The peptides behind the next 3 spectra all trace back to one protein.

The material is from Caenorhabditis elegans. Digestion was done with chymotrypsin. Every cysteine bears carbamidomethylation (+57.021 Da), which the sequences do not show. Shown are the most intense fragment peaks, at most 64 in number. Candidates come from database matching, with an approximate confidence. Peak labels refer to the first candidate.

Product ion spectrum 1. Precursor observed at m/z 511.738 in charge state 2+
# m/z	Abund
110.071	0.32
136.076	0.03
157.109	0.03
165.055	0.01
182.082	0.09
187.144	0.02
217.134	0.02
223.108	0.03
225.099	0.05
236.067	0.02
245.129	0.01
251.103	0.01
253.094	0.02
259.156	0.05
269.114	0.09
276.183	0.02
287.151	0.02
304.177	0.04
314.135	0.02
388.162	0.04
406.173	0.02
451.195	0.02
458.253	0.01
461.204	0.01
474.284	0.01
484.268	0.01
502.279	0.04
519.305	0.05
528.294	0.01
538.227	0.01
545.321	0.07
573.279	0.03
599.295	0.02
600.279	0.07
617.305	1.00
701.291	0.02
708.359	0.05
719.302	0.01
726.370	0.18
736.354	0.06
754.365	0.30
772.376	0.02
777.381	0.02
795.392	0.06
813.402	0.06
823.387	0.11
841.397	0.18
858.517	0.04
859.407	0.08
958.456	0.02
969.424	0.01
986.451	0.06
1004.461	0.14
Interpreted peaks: 110.071 (Imm-H); 136.076 (Imm-Y); 182.082 (y1); 217.134 (int FP-CO); 225.099 (int HS); 245.129 (int FP); 251.103 (y2-H2O); 253.094 (int DH); 269.114 (y2); 276.183 (a2); 287.151 (b2-NH3); 304.177 (b2); 314.135 (int PTD); 388.162 (y3-H2O); 406.173 (y3); 451.195 (int PTDH); 461.204 (int FPTD); 474.284 (a4); 484.268 (b4-H2O); 502.279 (b4); 538.227 (int PTDHS); 599.295 (b5-H2O); 600.279 (b5-NH3); 617.305 (b5); 701.291 (y6-H2O); 719.302 (y6); 726.370 (a6); 736.354 (b6-H2O); 754.365 (b6); 813.402 (a7); 823.387 (b7-H2O); 841.397 (b7)
Proposed peptides:
* RFPTDHSY	0.99

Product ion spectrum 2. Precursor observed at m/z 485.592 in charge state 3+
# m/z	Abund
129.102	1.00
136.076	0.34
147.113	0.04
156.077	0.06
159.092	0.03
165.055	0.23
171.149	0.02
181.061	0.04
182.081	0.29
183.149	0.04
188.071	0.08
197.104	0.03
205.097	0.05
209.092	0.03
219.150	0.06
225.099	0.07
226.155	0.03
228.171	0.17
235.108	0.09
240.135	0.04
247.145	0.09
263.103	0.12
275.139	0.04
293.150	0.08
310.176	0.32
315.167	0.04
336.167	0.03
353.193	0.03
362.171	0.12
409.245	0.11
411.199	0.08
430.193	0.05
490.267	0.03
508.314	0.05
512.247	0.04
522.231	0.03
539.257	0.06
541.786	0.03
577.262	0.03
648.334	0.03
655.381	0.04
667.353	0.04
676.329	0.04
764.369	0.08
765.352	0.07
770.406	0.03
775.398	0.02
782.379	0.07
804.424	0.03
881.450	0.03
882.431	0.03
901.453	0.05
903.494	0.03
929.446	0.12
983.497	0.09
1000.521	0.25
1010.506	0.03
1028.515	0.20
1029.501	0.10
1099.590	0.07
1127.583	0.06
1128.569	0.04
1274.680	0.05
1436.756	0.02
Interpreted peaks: 136.076 (Imm-Y); 182.081 (y1); 225.099 (b2-H2O); 293.150 (y2-NH3); 310.176 (y2); 315.167 (int KGE); 353.193 (b3-H2O); 362.171 (int DFV); 409.245 (y3); 411.199 (b4-NH3); 430.193 (int GEKD); 490.267 (int KDFV); 508.314 (y4); 539.257 (b5-H2O); 655.381 (y5); 667.353 (b6-H2O); 770.406 (y6); 782.379 (b7-H2O); 929.446 (b8-H2O); 1028.515 (b9-H2O); 1029.501 (b9-NH3); 1127.583 (b10-H2O); 1128.569 (b10-NH3)
Proposed peptides:
* QNKGEKDFVVKY	0.99

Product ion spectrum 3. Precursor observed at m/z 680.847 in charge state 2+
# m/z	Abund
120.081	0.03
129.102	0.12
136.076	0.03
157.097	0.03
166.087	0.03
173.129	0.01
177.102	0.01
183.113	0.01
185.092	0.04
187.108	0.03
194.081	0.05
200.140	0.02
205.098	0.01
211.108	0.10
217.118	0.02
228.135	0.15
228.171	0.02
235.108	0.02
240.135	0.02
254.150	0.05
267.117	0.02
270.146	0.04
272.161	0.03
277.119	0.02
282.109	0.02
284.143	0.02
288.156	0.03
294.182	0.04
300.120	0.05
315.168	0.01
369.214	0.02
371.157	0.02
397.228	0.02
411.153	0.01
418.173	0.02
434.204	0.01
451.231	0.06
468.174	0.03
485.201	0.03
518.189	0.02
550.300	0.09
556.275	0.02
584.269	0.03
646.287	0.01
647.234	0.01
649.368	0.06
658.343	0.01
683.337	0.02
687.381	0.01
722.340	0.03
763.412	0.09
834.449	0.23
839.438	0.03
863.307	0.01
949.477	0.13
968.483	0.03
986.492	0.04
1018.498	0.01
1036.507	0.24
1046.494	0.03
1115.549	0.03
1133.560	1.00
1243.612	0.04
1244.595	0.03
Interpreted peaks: 120.081 (Imm-F); 157.097 (int PS-CO); 166.087 (y1); 185.092 (int PS); 200.140 (a2); 211.108 (b2-NH3); 228.135 (b2); 277.119 (y2-H2O); 282.109 (int PSD-H2O); 300.120 (int PSD); 371.157 (int PSDA); 434.204 (y3-NH3); 451.231 (y3); 485.201 (int PSDAN); 550.300 (y4); 584.269 (int PSDANV); 649.368 (y5); 763.412 (y6); 834.449 (y7); 949.477 (y8); 1018.498 (y9-H2O); 1036.507 (y9); 1115.549 (y10-H2O); 1133.560 (y10); 1243.612 (y11-H2O); 1244.595 (y11-NH3)
Proposed peptides:
* VQPSDANVVREF	0.99

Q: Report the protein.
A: Translocon-associated protein subunit alpha (trap-1, Q95XT5).

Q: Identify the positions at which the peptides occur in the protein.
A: VQPSDANVVREF (56-67), QNKGEKDFVVKY (80-91), RFPTDHSY (97-104).

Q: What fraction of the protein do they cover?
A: The protein has 257 residues and they cover 32 of them (12%).